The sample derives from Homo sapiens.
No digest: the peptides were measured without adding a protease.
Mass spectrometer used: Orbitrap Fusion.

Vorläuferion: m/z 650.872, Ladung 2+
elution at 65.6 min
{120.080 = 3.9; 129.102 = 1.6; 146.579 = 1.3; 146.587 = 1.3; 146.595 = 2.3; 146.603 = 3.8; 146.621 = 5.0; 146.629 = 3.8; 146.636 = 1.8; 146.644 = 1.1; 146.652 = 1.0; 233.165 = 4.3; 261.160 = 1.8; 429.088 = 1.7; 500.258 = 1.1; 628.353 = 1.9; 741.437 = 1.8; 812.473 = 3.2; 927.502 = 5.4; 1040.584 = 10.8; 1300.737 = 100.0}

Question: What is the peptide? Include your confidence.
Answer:
* FLLDALKNNRP (very high)

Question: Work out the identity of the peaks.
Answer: 120.080 [imm(F)] | 233.165 [a2] | 261.160 [b2] | 500.258 [y4] | 628.353 [y5] | 741.437 [y6] | 812.473 [y7] | 927.502 [y8] | 1040.584 [y9] | 1300.737 [p]